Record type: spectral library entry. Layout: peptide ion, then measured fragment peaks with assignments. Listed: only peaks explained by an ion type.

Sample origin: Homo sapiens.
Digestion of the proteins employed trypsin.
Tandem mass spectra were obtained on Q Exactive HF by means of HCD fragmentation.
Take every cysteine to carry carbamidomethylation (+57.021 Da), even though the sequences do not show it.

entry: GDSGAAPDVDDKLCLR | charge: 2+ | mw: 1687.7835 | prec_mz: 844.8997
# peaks
#1 1230.6150|999 <y10>
#2 615.8097|428 <y10 2+>
#3 689.4122|228 <y5>
#4 919.4731|216 <y7>
#5 1301.6447|192 <y11>
#6 216.0977|167 <int SGA>
#7 804.4366|164 <y6>
#8 388.1458|157 <b5>
#9 1018.5294|155 <y8>
#10 651.3297|148 <y11 2+>
#11 175.1190|136 <y1>
#12 459.1817|129 <b6>
#13 213.0870|120 <int PD>
#14 448.2338|93 <y3>
#15 370.1331|88 <b5-H2O>
#16 509.7719|77 <y8 2+>
#17 441.1720|71 <b6-H2O>
Probability: 99%

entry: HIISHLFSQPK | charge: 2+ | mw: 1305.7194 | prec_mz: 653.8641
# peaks
#1 129.1022|999 <y1-H2O>
#2 110.0716|873 <Imm-H>
#3 244.1654|802 <y2>
#4 223.1552|761 <a2>
#5 251.1501|401 <b2>
#6 147.1127|393 <y1>
#7 120.0809|285 <Imm-F>
#8 1056.5844|260 <y9>
#9 101.0713|254 <Imm-Q>
#10 346.2229|210 <b3-H2O>
#11 130.0863|202 <y1-NH3>
#12 226.1548|192 <y2-H2O>
Probability: 90%

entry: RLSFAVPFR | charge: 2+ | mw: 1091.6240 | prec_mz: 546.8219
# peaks
#1 86.0970|999 <Imm-L/I>
#2 175.1190|436 <y1>
#3 120.0809|362 <Imm-F>
#4 538.3046|284 <prec-NH3 2+>
#5 674.3959|142 <b6>
#6 402.2112|138 <y3-NH3>
#7 646.4022|110 <a6>
#8 112.0871|95 <Imm-R-NH3>
#9 936.5359|86 <y8>
#10 201.1225|82 <int LS>
#11 823.4421|80 <y7>
#12 157.1085|68 <y1-H2O>
#13 158.0924|66 <y1-NH3>
#14 575.3307|64 <b5>
#15 173.1284|59 <int LS-CO>
#16 245.1279|54 <int PF>
#17 419.2411|54 <y3>
Probability: 99%

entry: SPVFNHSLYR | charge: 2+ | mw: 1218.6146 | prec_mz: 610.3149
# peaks
#1 936.4686|999 <y7>
#2 86.0970|945 <Imm-L/I>
#3 185.0920|904 <b2>
#4 157.0972|812 <a2>
#5 789.3997|722 <y6>
#6 175.1189|635 <y1>
#7 169.1334|608 <int PV-CO>
#8 110.0716|525 <Imm-H>
#9 675.3563|480 <y5>
#10 284.1602|459 <b3>
#11 1035.5348|426 <y8>
#12 538.3011|421 <y4>
#13 120.0810|314 <Imm-F>
#14 266.1500|304 <b3-H2O>
#15 566.7976|283 <y9 2+>
#16 197.1283|263 <int PV>
#17 338.1818|257 <y2>
#18 136.0757|255 <Imm-Y>
#19 468.7401|239 <y7 2+>
#20 201.1234|202 <int SL>
#21 173.1285|198 <int SL-CO>
Probability: 99%

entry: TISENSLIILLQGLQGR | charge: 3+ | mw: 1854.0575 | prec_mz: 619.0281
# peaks
#1 658.3641|999 <y6>
#2 530.3036|938 <y5>
#3 187.1438|857 <a2>
#4 771.4422|794 <y7>
#5 884.5310|456 <y8>
#6 641.3398|304 <y6-NH3>
#7 175.1190|291 <y1>
#8 840.4437|263 <b8-H2O>
#9 473.2823|239 <y4>
#10 727.3562|143 <b7-H2O>
#11 997.6093|143 <y9>
#12 1110.6930|130 <y10>
#13 418.1552|95 <int SENS>
#14 227.1739|77 <int LI>
#15 232.1397|66 <y2>
#16 197.1291|60 <b2-H2O>
#17 201.1243|58 <int IS>
#18 158.0933|52 <y1-NH3>
Probability: 99%